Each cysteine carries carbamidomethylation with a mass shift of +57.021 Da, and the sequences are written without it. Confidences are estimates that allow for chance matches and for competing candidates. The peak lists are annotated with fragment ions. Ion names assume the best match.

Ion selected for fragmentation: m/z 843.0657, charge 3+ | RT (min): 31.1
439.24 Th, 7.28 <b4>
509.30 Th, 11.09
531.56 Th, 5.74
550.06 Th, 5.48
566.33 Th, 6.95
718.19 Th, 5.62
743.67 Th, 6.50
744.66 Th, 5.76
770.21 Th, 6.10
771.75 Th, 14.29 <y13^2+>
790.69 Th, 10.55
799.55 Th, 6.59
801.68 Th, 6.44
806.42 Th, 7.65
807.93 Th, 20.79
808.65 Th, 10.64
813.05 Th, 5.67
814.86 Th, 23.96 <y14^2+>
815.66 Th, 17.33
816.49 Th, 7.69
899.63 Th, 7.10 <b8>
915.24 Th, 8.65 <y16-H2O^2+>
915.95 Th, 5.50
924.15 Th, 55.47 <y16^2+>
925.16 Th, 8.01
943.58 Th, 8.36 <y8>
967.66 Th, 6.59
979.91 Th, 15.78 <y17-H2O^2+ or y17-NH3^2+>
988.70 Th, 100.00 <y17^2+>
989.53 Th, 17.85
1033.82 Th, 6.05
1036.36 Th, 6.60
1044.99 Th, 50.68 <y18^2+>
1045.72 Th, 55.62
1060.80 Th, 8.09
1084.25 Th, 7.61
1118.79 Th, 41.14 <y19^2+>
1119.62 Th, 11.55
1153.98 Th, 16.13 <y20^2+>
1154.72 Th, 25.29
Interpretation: GYAFIEFASFEDAK(+8.01)EALNSCNK(+8.01)
Posterior probability: 90%
Formula: C100[13C]12H163N23[15N]4O37S
Theoretical neutral mass: 2526.1708 Da
Mass error: +1.8 ppm
Intensity explained: 53%
Bond coverage: 8 of 21
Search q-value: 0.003
Protein: Nucleolin (Ncl, P09405)
Location: 525-546
Protein's organism: Mus musculus
Precursor neutral mass: 2526.175 Da
Order not fixed by the main ion series: G1-Y2, F7-A8, F10-K14, E15-K22

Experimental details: The sample was sourced from Mus musculus. Protease: trypsin. The spectra come from LTQ Orbitrap Velos, and fragmentation was by CID. Expect fragment mass errors of up to 0.5 m/z.